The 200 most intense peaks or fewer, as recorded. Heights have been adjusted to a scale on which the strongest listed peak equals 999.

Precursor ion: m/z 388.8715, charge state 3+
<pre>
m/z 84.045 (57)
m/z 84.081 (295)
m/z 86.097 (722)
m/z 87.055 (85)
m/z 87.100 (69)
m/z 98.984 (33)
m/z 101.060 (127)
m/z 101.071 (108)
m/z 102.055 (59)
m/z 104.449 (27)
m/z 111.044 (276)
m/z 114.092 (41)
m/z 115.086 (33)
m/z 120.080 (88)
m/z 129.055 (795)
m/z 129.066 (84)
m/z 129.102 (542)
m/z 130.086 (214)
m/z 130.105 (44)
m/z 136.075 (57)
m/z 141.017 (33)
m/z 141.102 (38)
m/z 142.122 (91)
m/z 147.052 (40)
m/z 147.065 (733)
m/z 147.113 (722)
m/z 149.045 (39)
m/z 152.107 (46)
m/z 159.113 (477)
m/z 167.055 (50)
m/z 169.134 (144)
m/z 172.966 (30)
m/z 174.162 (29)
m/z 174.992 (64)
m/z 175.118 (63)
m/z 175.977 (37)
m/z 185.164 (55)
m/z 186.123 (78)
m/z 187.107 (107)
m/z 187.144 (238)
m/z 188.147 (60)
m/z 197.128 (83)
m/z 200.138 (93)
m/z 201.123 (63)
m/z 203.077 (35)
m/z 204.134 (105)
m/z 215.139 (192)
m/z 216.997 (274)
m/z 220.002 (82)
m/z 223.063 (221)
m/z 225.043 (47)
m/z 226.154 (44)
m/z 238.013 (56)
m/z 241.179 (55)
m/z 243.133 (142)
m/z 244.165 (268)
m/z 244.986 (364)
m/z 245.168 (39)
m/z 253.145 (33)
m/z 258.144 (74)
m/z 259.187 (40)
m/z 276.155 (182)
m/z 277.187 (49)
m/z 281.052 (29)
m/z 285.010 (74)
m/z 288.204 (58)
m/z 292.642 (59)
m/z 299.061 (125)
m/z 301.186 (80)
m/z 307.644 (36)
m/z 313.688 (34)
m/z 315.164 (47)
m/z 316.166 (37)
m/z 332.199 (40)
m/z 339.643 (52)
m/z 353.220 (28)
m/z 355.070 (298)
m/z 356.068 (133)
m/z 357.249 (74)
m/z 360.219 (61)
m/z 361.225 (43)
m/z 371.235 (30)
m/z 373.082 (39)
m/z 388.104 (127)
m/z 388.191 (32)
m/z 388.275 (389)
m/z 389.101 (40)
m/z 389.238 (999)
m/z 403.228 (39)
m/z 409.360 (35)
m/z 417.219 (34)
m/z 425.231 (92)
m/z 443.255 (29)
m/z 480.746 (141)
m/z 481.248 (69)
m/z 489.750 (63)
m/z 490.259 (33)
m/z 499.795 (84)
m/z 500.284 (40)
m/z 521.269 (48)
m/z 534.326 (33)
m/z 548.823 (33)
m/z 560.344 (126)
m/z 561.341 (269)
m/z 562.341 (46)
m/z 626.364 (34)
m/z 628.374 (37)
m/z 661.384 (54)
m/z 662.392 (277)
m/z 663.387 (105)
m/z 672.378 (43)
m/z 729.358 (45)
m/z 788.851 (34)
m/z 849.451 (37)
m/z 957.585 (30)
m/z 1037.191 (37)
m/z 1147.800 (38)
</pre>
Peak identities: 147.113: y1+ +K, 204.134: y2+ +G, 152.107: y3++ +V, 360.219: y4+ +G, 663.387: y6+ +FR, 332.199: y6++, 849.451: y8+ +GE, 425.231: y8++, 489.750: y9++ +E, 187.107: b2+ +SV, 129.102: y1-H2O+, 130.086: y1-NH3+, 186.123: y2-H2O+, 480.746: y9-H2O++, 159.113: a2+, 84.045: imm(E-H2O), 84.081: imm(K-NH3), 102.055: imm(E), 120.080: imm(F), 130.105: y1-H2O+ isotope, 481.248: y9-H2O++ isotope
Proposed peptide: SVEGEFRGVGK
Match confidence: very strong, 99%
Other contenders: none
Formula: C50H81N15O17 | Calculated monoisotopic mass: 1163.5935 Da | Precursor mass error: -0.7 ppm | Explained intensity: 24% | Cleavages seen: 7 of 10 | Protein's organism: Mus musculus | Neutral mass: 1163.593 Da | Order not fixed by the main ion series: S1-V2, G4-E5, F6-R7

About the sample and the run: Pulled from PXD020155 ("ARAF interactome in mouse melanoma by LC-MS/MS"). The biological source of the sample is Mus musculus. Sample details: strain: NRAS-mutated mouse melanoma cells; material: cultured melanoma cells; medium: HAM F-12 with 10% fetal bovine serum; extract: anti-ARAF immunoprecipitation, on-bead tryptic digest. Proteins were cut into peptides with trypsin. The spectra come from Q Exactive HF-X, and fragmentation was by HCD.